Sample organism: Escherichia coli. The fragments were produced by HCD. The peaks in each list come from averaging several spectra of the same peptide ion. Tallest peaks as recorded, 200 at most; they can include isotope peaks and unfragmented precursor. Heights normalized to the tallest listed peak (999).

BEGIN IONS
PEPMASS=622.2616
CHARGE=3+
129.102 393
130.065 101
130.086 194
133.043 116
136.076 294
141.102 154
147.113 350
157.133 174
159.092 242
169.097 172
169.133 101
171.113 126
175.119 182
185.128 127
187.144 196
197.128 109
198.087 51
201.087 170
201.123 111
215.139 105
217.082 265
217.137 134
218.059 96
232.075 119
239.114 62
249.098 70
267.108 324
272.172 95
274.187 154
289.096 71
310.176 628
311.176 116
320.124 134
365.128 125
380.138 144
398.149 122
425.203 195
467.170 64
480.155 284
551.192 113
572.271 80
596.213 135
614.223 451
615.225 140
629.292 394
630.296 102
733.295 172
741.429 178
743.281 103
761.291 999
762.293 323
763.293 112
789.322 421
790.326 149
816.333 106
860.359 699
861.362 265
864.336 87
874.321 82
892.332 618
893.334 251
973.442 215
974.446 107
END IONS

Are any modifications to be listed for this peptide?
Yes, namely carbamidomethylation on C10.

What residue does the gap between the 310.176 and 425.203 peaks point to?
A residue mass of 115.027, that of aspartate (D), matches the observed gap of 115.027.

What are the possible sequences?
1) HEMSEFMIAC[Carbamidomethyl]GFDYK (confidence 0.99)

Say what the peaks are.
y1-H2O 129.102, y1-NH3 130.086, imm C(cam) 133.043, imm Y 136.076, y1 147.113, int. IA-CO 157.133, int. IA 185.128, int. SE 217.082, int. C[Carbamidomethyl]G 218.059, int. AC[Carbamidomethyl] 232.075, a2 239.114, b2-H2O 249.098, b2 267.108, int. AC[Carbamidomethyl]G 289.096, y2 310.176, y2 13C 311.176, int. GFD 320.124, int. C[Carbamidomethyl]GF 365.128, b3-H2O 380.138, b3 398.149, y3 425.203, b4-H2O 467.170, int. C[Carbamidomethyl]GFD 480.155, y4 572.271, b5-H2O 596.213, b5 614.223, b5 13C 615.225, y5 629.292, y5 13C 630.296, a6 733.295, b6-H2O 743.281, b6 761.291, b6 13C 762.293, b6 13C2 763.293, y6 789.322, y6 13C 790.326, y7 860.359, y7 13C 861.362, a7 864.336, b7-H2O 874.321, b7 892.332, b7 13C 893.334, y8 973.442, y8 13C 974.446

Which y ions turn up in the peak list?
y1, y2, y3, y4, y5, y6, y7 and y8.

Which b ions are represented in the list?
b2, b3, b5, b6 and b7.